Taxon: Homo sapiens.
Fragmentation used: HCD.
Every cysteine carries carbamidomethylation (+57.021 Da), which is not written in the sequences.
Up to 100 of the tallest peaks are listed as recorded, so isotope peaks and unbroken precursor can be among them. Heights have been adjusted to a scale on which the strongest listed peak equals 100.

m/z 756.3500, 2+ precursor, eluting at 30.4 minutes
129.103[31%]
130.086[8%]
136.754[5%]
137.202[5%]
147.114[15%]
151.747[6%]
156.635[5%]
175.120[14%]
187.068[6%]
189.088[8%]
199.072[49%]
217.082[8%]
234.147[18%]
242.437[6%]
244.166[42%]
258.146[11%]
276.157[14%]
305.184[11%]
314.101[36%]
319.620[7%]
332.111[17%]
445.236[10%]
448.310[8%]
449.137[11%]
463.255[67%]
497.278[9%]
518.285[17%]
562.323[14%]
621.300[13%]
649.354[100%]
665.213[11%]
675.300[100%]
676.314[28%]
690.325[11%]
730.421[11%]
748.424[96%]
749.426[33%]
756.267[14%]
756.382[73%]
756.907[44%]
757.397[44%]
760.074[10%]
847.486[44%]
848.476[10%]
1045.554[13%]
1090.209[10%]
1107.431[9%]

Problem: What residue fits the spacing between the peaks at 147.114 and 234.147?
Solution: Gap: 87.033 | Match: serine (S) | Residue mass: 87.032

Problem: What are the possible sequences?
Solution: DTDADM(+15.99)VVSVGTASK [0.99]

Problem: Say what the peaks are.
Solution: y1-H2O 129.103 | y1-NH3 130.086 | y1 147.114 | a2 189.088 | b2-H2O 199.072 | b2 217.082 | y2 234.147 | int VGT 258.146 | y3 305.184 | b3-H2O 314.101 | b3 332.111 | int DADM(+15.99) 449.137 | y5 463.255 | y6 562.323 | y7 649.354 | b6 665.213 | y14-NH3++ 690.325 | y8-H2O 730.421 | y8 748.424 | y8 isotope 749.426 | y9 847.486 | y11-CH4SO 1045.554

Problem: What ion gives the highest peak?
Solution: m/z 649.354 is due to y7, that is, the last 7 residues (SVGTASK), charge 1+.

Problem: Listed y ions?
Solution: y1, y2, y3, y5, y6, y7, y8 and y9.

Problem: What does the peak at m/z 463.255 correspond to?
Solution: m/z 463.255 is assigned as y5, that is, the last 5 residues (GTASK), charge 1+.